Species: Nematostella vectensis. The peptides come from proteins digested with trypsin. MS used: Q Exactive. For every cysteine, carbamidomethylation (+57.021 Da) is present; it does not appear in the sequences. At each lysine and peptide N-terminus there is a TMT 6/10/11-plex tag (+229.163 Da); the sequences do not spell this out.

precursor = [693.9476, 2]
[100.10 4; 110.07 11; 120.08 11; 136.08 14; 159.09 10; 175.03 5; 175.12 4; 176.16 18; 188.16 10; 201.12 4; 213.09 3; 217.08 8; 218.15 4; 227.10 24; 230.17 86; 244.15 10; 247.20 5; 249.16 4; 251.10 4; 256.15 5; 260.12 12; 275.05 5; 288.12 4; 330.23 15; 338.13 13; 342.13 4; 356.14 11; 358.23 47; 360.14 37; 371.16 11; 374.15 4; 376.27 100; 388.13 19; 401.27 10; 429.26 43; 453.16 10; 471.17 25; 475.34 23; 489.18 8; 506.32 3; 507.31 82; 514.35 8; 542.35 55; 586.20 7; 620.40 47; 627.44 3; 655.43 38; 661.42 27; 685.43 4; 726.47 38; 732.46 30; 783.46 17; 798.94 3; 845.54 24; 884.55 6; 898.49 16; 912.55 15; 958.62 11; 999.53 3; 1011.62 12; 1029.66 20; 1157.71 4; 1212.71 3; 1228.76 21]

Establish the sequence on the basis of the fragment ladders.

The neutral mass is 1385.881 Da for the 2+ precursor at m/z 693.9476.

For the y series, read from the C-terminus and start from water plus a proton (19.018):
y1 376.27: +357.25 = K(+229.16)
y2 475.34: +99.07 = V
y3 661.42: +186.08 = W
y4 732.46: +71.04 = A
y5 845.54: +113.08 = L/I
y6 958.62: +113.08 = L/I
y7 1029.66: +71.04 = A
Gap between the last y ion and the whole peptide (MH+): 357.23 = Q with the terminal +229.16

The b-ion series, read from the N-terminus, with a start of 1.007 (one proton):
b1 358.23: +357.22 = Q with the terminal +229.16
b2 429.26: +71.03 = A
b3 542.35: +113.09 = L/I
b4 655.43: +113.08 = L/I
b5 726.47: +71.04 = A
b6 912.55: +186.08 = W
b7 1011.62: +99.07 = V
The gap from the last b ion to the whole peptide (MH+, less water) is 357.26, which corresponds to K(+229.16)

The matched sequence, QALLAWVK, has a theoretical mass of 1385.880 Da. Caveat: nothing in these steps tells L from I.

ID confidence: 0.99
What each peak is: 376.27 (y1), 230.17 (intact tag), 542.35 (b3), 358.23 (b1), 429.26 (b2), 726.47 (b5), 655.43 (b4), 732.46 (y4), 661.42 (y3), 845.54 (y5), 475.34 (y2), 1029.66 (y7), 330.23 (a1), 912.55 (b6), 1011.62 (b7), 958.62 (y6), 401.27 (a2), 159.09 (imm(W)), 514.35 (a3), 884.55 (a6), 685.43 (precursor-17^2+), 627.44 (a4)